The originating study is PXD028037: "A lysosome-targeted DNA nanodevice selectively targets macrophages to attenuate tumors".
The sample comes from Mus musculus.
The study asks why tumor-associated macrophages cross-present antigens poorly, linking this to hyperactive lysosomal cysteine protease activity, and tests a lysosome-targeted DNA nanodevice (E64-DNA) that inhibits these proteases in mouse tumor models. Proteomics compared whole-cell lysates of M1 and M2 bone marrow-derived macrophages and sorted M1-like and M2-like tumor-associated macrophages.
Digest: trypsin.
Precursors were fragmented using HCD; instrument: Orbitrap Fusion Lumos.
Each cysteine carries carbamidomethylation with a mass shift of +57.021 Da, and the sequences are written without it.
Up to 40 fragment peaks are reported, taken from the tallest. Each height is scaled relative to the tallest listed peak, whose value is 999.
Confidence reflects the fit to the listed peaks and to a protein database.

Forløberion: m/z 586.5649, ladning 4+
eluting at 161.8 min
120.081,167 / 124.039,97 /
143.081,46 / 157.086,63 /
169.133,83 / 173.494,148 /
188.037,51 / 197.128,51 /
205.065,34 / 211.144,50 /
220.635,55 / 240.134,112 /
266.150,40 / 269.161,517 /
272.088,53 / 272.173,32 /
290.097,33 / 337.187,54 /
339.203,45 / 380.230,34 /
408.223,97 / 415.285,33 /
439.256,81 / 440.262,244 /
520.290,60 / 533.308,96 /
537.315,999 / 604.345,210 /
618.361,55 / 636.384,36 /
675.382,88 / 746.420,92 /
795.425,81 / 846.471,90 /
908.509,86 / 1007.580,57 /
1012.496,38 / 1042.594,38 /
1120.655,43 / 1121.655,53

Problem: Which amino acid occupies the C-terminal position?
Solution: R = arginine.

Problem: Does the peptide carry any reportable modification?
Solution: Modifications to report: none.

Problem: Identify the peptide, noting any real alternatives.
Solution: AAPVPPAAAPLLDFSSDSVPPAPR
Conf.: high

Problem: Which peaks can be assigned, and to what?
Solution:
120.081	F immonium
143.081	b2
169.133	int(PV-CO)
197.128	int(PV)
211.144	int(PL)
220.635	y4^2
240.134	b3
266.150	int(PPA)
269.161	y5^2
272.088	int(SSD-H2O)
272.173	y2
290.097	int(SSD)
337.187	int(PPAA)
339.203	b4
408.223	int(PPAAA)
439.256	int(PLLD)
440.262	y4
520.290	y5-NH3
533.308	b6
537.315	y5
604.345	b7
636.384	y6
675.382	b8
746.420	b9